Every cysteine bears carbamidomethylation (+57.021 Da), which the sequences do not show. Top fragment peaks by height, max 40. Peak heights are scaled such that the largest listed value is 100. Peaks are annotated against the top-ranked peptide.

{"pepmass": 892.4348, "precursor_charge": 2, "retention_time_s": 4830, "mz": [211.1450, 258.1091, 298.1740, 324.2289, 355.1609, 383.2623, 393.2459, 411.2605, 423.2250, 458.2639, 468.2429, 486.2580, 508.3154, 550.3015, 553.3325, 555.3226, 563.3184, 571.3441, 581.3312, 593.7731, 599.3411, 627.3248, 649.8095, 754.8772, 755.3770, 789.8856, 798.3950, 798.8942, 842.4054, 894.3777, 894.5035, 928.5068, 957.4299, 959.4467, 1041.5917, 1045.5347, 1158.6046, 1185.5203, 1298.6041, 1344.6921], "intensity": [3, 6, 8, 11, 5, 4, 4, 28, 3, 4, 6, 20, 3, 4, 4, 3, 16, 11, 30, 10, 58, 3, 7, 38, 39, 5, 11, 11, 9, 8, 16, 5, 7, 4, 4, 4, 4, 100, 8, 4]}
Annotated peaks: 550.3015 [y4]; 842.4054 [y6 +YE]; 957.4299 [y7 +D]; 1185.5203 [y9 +PM]; 1298.6041 [y10 +L]; 649.8095 [y10++]; 754.8772 [y12++ +PL]; 798.3950 [y13++ +S]; 486.2580 [b5]; 599.3411 [b6 +L]; 789.8856 [y13-NH3++]; 258.1091 [b3-H2O]; 355.1609 [b4-H2O]; 468.2429 [b5-H2O]; 581.3312 [b6-H2O]; 458.2639 [a5]; 571.3441 [a6]; 211.1450 [PL internal]; 298.1740 [SPL internal]; 324.2289 [PLL internal]; 411.2605 [SPLL internal]; 755.3770 [y12++ isotope]; 798.8942 [y13++ isotope]
Likeliest peptide: STSPLLPMDYEEFVR, 0.99
Modifications: none; Chemical formula: C80H122N18O26S; Intensity explained: 81%; Cleavages seen: 7 of 14; Precursor neutral mass: 1782.855 Da

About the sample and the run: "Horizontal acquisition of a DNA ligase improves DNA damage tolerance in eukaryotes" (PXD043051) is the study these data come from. organism=Adineta vaga. Sample details: material: whole animal soluble protein extract. Protease used: trypsin. Which instrument? timsTOF Pro.